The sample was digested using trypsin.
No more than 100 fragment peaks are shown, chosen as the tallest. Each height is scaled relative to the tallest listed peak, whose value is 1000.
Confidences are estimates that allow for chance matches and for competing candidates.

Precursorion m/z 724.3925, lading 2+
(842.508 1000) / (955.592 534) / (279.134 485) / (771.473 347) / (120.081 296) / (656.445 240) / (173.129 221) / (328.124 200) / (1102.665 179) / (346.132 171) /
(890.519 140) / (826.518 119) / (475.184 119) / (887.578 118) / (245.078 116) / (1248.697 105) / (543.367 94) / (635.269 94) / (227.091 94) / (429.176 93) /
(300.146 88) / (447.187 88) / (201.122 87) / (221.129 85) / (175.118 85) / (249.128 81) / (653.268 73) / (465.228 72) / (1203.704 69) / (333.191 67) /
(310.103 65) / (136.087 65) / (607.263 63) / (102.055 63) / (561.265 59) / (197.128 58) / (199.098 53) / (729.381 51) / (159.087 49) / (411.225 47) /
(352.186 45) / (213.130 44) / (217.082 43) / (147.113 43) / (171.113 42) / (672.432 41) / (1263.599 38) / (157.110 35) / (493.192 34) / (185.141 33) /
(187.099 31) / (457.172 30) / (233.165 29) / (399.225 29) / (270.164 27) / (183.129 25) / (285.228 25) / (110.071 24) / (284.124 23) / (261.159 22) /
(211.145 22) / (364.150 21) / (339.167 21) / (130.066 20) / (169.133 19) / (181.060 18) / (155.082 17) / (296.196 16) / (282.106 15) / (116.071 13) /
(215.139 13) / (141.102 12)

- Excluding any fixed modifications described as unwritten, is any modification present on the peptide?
  No, there is none to report.

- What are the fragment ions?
  175.118 (y1 +R), 543.367 (y5), 656.445 (y6 +L), 771.473 (y7 +D), 842.508 (y8 +A), 955.592 (y9 +I), 1102.665 (y10 +F), 1203.704 (y11 +T), 245.078 (b2 +ED), 493.192 (b4 +TF), 157.110 (y1-H2O), 475.184 (b4-H2O), 102.055 (a1), 217.082 (a2), 171.113 (int. GL), 233.165 (int. FI-CO), 261.159 (int. FI), 364.150 (int. DTF), 399.225 (int. ADLV), 120.081 (Imm-F)

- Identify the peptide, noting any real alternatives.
  EDTFIADLVVGLR
Confidence: 99%
Not ruled out: -

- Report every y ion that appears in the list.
  y1, y5, y6, y7, y8, y9, y10 and y11.